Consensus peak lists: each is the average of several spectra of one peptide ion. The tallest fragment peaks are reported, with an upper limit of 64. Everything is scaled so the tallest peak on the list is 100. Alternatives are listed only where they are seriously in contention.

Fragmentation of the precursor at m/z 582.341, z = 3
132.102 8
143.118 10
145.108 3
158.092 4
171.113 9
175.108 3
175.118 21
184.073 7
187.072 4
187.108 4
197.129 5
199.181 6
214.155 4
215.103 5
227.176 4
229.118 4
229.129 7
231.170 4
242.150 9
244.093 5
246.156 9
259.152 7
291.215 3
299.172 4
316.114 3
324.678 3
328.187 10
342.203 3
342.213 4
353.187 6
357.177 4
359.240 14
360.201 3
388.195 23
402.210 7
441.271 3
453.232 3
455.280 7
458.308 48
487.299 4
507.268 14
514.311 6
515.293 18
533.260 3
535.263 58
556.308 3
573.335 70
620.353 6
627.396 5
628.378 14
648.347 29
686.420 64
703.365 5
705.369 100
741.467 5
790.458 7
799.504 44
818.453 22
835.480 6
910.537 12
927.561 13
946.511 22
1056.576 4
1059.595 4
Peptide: [+144.1021]-NEFIGLQLLDVLAR
Chance of being right: 0.99
Mods: an iTRAQ 4-plex tag on the N-terminus
Residues the ladder does not order: none
Fragment assignments:
705.369: b5
573.335: y5
686.420: y6
535.263: b3
458.308: y4
799.504: y7
648.347: b4
388.195: b2
818.453: b6
946.511: b7
175.118: y1
359.240: y3
507.268: a3
927.561: y8
910.537: y8-NH3
328.187: int LDV
143.118: int IG-CO
242.150: int LQ
246.156: y2
171.113: int IG
229.129: y2-NH3
455.280: y8-H2O++
790.458: a6
259.152: b1
620.353: a4
199.181: int LL-CO
215.103: int DV
187.108: int DV-CO
229.118: int LD
299.172: int GLQ
227.176: int LL
1059.595: b8
342.213: y3-NH3
158.092: y1-NH3
214.155: int LQ-CO
342.203: int LLD
556.308: y5-NH3
360.201: a2
145.108: tag ion
441.271: int LLDV

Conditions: Source organism: Plasmodium falciparum. Method used for fragmentation: HCD.